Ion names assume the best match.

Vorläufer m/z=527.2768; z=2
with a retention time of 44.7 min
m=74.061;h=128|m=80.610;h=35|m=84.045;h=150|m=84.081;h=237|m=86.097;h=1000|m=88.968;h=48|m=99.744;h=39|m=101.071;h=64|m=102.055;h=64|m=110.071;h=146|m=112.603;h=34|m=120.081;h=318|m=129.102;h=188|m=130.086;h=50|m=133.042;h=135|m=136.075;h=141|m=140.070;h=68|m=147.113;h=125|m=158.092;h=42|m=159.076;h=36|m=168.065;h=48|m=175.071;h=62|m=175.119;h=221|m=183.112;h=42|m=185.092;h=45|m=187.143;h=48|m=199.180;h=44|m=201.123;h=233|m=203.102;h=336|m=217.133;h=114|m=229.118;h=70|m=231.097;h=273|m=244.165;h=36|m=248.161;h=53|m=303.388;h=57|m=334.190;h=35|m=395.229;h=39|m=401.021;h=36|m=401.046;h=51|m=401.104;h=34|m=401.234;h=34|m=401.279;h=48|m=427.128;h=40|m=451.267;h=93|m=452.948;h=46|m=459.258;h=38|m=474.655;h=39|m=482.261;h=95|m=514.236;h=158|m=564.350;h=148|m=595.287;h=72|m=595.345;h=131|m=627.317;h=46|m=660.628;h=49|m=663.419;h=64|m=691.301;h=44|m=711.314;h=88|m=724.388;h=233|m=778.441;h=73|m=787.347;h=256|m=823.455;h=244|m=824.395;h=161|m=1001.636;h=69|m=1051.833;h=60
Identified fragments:
74.06 → a(1)
84.05 → imm E-H2O
84.08 → imm K-NH3
86.10 → imm L/I
102.06 → imm E
120.08 → imm F
129.10 → y(1)-H2O
130.09 → y(1)-NH3
147.11 → y(1)
183.11 → internal-LS-H2O
201.12 → internal-LS
203.10 → a(2)
229.12 → internal-EV
231.10 → b(2)
248.16 → y(2)
395.23 → y(3)
482.26 → y(4)
595.35 → y(5)
724.39 → y(6)
823.46 → y(7)
Match: TEVELSFTK
Confidence in the match: 0.99
Theoretical neutral mass: 1052.5390 Da | Precursor error: +0.1 ppm | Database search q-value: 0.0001 | Observed mass: 1052.539 Da | Stretches of unproven order: T1-E2

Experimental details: Source species: Schistosoma mansoni. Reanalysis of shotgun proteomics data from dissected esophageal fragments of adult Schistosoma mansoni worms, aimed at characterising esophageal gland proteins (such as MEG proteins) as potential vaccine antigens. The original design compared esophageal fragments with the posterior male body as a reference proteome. enzyme=trypsin. Source instrument: Q Exactive HF.